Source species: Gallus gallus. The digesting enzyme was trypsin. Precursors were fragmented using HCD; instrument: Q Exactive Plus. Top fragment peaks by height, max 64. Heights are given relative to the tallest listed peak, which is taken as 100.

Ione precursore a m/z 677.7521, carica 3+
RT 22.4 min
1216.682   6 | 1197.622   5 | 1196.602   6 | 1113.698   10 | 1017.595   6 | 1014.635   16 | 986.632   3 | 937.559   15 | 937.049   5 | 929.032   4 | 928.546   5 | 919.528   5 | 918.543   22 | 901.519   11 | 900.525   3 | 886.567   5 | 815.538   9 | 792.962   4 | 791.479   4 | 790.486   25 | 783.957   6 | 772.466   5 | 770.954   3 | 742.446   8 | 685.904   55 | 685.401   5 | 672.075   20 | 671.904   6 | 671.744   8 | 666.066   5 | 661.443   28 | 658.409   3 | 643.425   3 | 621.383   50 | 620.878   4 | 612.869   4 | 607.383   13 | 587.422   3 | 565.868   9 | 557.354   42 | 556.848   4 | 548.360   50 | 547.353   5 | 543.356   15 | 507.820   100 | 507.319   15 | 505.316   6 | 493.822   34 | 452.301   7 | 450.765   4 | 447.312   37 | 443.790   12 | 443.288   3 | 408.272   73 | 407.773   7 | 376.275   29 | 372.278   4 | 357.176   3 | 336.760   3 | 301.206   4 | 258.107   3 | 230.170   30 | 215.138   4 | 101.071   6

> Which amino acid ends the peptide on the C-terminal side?
Residue: lysine (K).

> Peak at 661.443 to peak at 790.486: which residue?
The match is glutamate (E): gap 129.043, residue mass 129.043.

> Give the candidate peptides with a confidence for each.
{"[TMT6plex]-K[TMT6plex]LDAQVQELTAK[TMT6plex]": "99%"}

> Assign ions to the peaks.
b5++	507.820
b3++	408.272
b8++	685.904
y3	548.360
b7++	621.383
b6++	557.354
y2	447.312
cleaved tag	230.170
y1	376.275
y4	661.443
y5	790.486
y6	918.543
p-NH3+++	672.075
b5	1014.635
b4++	443.790
y6-NH3	901.519
b6	1113.698
b3	815.538
b9++	742.446
p-H2O+++	671.744
imm Q	101.071
b10-H2O++	783.957
b4	886.567
internal LT	215.138
y6-H2O++	450.765
b10++	792.962
b7-NH3++	612.869
internal VQE	357.176
b1	587.422
y6-H2O	900.525
a5	986.632
internal QE	258.107